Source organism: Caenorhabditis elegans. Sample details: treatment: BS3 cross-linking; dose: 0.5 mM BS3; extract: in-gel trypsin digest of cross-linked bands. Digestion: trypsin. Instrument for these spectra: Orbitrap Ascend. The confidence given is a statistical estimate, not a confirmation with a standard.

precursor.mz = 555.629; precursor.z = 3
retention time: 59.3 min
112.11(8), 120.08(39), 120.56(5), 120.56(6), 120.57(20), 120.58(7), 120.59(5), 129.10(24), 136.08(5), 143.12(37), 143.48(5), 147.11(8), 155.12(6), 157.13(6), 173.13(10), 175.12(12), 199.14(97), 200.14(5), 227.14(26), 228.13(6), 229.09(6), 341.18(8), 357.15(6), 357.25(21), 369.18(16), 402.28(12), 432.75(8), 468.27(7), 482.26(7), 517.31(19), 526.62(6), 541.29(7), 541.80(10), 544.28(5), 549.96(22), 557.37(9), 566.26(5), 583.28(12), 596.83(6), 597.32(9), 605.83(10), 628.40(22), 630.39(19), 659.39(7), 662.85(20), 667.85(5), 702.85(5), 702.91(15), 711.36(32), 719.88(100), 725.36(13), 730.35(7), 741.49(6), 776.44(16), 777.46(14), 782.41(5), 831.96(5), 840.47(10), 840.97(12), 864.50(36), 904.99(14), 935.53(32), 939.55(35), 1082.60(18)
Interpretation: (+26.02)-SLNNQFASFIDKVR [low]
Neutral mass: 1663.865 Da
Ion assignments:
175.12	y1
402.28	y3
517.31	y4
630.39	y5
777.46	y6
864.50	y7
432.75	y7^2
935.53	y8
468.27	y8^2
1082.60	y9
541.80	y9^2
605.83	y10^2
662.85	y11^2
719.88	y12^2
227.14	b2
341.18	b3
583.28	b5
730.35	b6
596.83	y10-H2O^2
597.32	y10-NH3^2
711.36	y12-NH3^2
566.26	b5-NH3
199.14	a2
549.96	prec-NH3^3
200.14	internal LN-CO
228.13	internal LN
229.09	internal NN
357.15	internal NNQ
120.08	Imm-F